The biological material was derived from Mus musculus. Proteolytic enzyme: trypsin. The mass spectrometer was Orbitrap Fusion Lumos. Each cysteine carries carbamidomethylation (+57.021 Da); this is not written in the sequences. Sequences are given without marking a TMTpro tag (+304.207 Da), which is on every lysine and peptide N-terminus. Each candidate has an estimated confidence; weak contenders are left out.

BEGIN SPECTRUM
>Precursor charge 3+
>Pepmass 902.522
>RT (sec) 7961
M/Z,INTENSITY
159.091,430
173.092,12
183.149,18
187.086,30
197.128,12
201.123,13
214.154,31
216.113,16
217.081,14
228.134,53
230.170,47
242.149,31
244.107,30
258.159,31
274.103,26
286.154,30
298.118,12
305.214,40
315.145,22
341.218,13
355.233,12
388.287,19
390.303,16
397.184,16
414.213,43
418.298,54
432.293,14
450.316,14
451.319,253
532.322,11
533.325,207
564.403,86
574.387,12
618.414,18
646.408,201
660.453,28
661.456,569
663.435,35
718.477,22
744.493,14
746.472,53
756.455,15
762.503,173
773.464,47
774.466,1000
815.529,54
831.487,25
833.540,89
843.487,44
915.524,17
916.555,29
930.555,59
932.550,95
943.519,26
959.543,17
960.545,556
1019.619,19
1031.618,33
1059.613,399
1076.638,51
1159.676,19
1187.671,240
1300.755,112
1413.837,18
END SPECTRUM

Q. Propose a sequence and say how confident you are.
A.
#1 LDLQWVQILSEGWATPLK (99%)

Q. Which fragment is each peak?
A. 774.466 -> b_4+; 661.456 -> y_3+; 960.545 -> b_5+; 159.091 -> imm(W); 1059.613 -> b_6+; 451.319 -> y_1+; 1187.671 -> b_7+; 533.325 -> b_2+; 646.408 -> b_3+; 762.503 -> y_4+; 1300.755 -> b_8+; 932.550 -> a_5+; 833.540 -> y_5+; 564.403 -> y_2+; 418.298 -> b_1+; 815.529 -> y_5-H2O+; 746.472 -> a_4+; 228.134 -> VQ internal; 1076.638 -> y_7+; 414.213 -> QWV internal; 305.214 -> intact tag; 1031.618 -> a_6+; 258.159 -> WV-CO internal; 242.149 -> LQ internal; 214.154 -> LQ-CO internal; 244.107 -> GW internal; 286.154 -> WV internal; 274.103 -> SEG internal; 943.519 -> b_5-NH3+; 315.145 -> QW internal; 1159.676 -> a_7+; 1019.619 -> y_6+; 1413.837 -> b_9+; 618.414 -> a_3+; 390.303 -> a_1+; 216.113 -> GW-CO internal; 756.455 -> b_4-H2O+; 744.493 -> y_4-H2O+; 217.081 -> SE internal; 201.123 -> LS internal; 341.218 -> VQI internal; 355.233 -> QIL internal; 173.092 -> AT internal

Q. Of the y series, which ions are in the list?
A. y1, y2, y3, y4, y5, y6 and y7.

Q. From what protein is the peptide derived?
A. Bifunctional 3'-phosphoadenosine 5'-phosphosulfate synthase 2 (Papss2, O88428), residues 253 to 270; number of other genes with the same peptide: 1.

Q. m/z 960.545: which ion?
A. You are looking at b_5+ at m/z 960.545, which corresponds to the first 5 residues (LDLQW), charge 1+.